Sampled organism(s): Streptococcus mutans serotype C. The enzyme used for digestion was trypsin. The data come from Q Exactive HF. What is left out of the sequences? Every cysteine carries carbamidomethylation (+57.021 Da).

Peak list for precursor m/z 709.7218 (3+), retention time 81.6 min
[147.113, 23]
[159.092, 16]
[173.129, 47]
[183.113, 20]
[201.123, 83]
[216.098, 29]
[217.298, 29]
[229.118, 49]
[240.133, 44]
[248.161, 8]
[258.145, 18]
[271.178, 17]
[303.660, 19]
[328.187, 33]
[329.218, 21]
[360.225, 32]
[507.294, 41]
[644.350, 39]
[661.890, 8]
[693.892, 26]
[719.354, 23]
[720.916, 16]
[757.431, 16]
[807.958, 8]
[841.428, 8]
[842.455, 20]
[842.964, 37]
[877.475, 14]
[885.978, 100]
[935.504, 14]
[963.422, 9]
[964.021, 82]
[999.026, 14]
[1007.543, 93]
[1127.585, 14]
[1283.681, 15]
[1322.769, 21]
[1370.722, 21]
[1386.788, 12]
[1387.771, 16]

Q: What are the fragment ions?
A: 147.11 [y1+], 173.13 [a2+], 183.11 [b2-H2O+], 201.12 [b2+], 240.13 [b3-H2O+], 258.15 [b3+], 360.23 [y4+], 507.29 [y5+], 644.35 [y6+], 720.92 [y13++], 757.43 [y7+], 842.46 [y15++], 842.96 [y15++ isotope], 877.48 [y16-NH3++], 885.98 [y16++], 935.50 [y17++], 964.02 [y18++], 999.03 [y19-NH3++], 1007.54 [y19++], 1370.72 [b13+]

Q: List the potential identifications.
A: LSGVSNEAIRETLIHFGGVK
Confidence in the match: 99%

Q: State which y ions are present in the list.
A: y1, y4, y5, y6, y7, y13, y15, y16, y17, y18 and y19.

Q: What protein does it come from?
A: UDP-N-acetylmuramoylalanine--D-glutamate ligase (murD, Q8DVE3), residues 292 to 311.